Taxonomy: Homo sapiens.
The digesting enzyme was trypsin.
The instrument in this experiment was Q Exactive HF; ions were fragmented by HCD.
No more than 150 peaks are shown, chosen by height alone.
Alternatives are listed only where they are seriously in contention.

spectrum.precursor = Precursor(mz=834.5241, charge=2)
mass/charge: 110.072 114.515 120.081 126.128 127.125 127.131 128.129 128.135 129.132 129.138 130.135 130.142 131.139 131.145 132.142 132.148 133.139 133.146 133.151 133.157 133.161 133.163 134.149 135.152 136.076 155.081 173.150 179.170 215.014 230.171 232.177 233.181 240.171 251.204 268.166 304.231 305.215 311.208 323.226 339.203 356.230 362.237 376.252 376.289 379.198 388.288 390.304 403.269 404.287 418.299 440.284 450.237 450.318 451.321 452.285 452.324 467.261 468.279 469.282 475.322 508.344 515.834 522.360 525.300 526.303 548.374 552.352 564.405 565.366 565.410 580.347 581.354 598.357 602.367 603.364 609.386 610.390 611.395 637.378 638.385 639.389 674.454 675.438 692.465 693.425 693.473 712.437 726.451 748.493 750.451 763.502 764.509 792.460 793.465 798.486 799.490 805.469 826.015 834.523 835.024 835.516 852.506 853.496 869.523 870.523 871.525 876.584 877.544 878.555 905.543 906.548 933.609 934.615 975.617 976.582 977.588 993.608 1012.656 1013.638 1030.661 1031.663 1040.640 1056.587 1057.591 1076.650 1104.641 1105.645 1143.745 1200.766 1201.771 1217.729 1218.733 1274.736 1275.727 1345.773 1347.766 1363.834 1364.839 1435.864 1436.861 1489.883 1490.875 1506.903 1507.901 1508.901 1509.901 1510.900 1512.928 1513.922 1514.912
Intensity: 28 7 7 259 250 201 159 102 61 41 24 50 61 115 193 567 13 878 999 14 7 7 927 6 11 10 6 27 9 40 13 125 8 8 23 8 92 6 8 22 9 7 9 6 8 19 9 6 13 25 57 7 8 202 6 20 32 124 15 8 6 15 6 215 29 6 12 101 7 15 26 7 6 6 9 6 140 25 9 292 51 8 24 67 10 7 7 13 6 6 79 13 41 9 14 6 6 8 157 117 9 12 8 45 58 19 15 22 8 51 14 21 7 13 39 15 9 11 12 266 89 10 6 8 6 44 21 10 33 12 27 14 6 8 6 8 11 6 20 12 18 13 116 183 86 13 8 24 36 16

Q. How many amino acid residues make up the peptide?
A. It has 10 residues.

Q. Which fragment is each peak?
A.
ion	m/z
tag reporter	133.151
tag reporter	134.149
tag reporter	133.146
tag reporter	132.148
b3	638.385
y7	1030.661
tag reporter	126.128
tag reporter	127.125
b2	525.300
y1	451.321
tag reporter	127.131
tag reporter	132.142
tag reporter	128.129
precursor 2+	834.523
a3	610.390
b1	468.279
precursor 2+ isotope	835.024
tag reporter	131.145
tag reporter	128.135
y2	564.405
tag ion	305.215
y7 isotope	1031.663
y4	763.502
y3	692.465
tag reporter	129.132
tag reporter	131.139
a1	440.284
b3 isotope	639.389
b6	905.543
tag reporter	130.142
b8	1104.641
tag reporter	129.138
b5	792.460
b7	976.582
y9	1200.766
int(PGLAQ)	467.261
b2 isotope	526.303
b9	1217.729
int(PGLAQL)	580.347
a3 isotope	611.395
y3-NH3	675.438
tag reporter	130.135
int(GLP)	268.166
int(PGLA)	339.203
a6	877.544
b8 isotope	1105.645
y6	933.609
y1 isotope	452.324
y5	876.584
y2 isotope	565.410
b1 isotope	469.282
y7 2+	515.834
b7 isotope	977.588
b9 isotope	1218.733
tag reporter	133.157
b6 isotope	906.548
y4 isotope	764.509
tag reporter	133.139
y7-NH3	1013.638
y9 isotope	1201.771
Y immonium	136.076
int(PG)	155.081
y8	1143.745
b5 isotope	793.465
y3-H2O	674.454
a6 isotope	878.555
precursor-NH3 2+	826.015
y3 isotope	693.473
int(PGLAQL) isotope	581.354
y6 isotope	934.615
a8	1076.650
tag reporter	135.152

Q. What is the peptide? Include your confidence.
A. (tmtpro)-YGLPGLAQLK(tmtpro)
Assignment confidence: 0.99
Other contenders: none found

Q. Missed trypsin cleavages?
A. None were missed.

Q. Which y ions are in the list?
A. y1, y2, y3, y4, y5, y6, y7, y8 and y9.